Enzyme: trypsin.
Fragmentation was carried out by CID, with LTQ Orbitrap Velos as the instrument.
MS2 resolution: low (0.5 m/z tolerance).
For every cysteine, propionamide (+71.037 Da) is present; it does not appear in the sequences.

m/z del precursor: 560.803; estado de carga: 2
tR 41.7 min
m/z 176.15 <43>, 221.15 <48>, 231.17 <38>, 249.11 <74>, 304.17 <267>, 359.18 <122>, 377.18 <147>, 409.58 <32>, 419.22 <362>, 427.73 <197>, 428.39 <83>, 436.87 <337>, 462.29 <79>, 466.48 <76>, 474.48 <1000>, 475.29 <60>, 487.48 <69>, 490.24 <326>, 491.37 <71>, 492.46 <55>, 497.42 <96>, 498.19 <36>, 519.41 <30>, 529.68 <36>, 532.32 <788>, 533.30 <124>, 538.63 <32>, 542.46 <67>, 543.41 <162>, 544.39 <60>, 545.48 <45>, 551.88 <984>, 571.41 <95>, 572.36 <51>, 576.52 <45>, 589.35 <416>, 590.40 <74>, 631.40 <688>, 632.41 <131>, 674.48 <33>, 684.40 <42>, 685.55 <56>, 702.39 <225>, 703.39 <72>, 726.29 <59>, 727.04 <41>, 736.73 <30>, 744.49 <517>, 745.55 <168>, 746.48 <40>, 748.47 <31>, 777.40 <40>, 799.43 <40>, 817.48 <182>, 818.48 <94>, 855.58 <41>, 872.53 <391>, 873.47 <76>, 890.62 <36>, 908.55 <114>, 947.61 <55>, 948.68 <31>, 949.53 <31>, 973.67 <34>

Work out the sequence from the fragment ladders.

The precursor ion (m/z 560.803, charge 2+) has a neutral mass of 1119.591 Da.

y series from the C-terminal end, starting value H2O + H+ (19.018):
y2 304.17: +285.15 = maybe E + R, or V + W; order not shown
y3 419.22: +115.05 = D
y4 532.32: +113.10 = L/I
y5 631.40: +99.08 = V
y6 744.49: +113.09 = L/I
y7 872.53: +128.04 = K/Q
y8 973.67: +101.14 = T
Gap between the last y ion and the whole peptide (MH+): 146.93 = F

Start at 1.007 (a proton) and follow the b series from the N-terminus:
b2 249.11: +248.10 = maybe F + T, or M(+15.99) + T; order not shown
b3 377.18: +128.07 = K/Q
b4 490.24: +113.06 = L/I
b5 589.35: +99.11 = V
b6 702.39: +113.04 = L/I
b7 817.48: +115.09 = D
Taking water and the last b ion from MH+ leaves 285.11 = maybe E + R, or V + W; order not shown

Result: FT(K/Q)LVLD(285.15 Da), incomplete where a mass is shown. Leu and Ile weigh the same, so both are written L.

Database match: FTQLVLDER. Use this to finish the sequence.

ER accounts for the 285.15 gap (calc. 285.144).
Its calculated mass is 1119.592 Da, and the precursor gives 1119.591.

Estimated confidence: 99%
Identified fragments: 221.15 a2 | 231.17 b2-H2O | 249.11 b2 | 304.17 y2 | 359.18 b3-H2O | 377.18 b3 | 419.22 y3 | 427.73 y7-H2O(2+) | 436.87 y7(2+) | 462.29 a4 | 490.24 b4 | 491.37 b4 13C | 532.32 y4 | 533.30 y4 13C | 551.88 prec-H2O(2+) | 571.41 b5-H2O | 589.35 b5 | 590.40 b5 13C | 631.40 y5 | 632.41 y5 13C | 674.48 a6 | 684.40 b6-H2O | 702.39 b6 | 703.39 b6 13C | 744.49 y6 | 745.55 y6 13C | 799.43 b7-H2O | 817.48 b7 | 818.48 b7 13C | 872.53 y7 | 873.47 y7 13C | 973.67 y8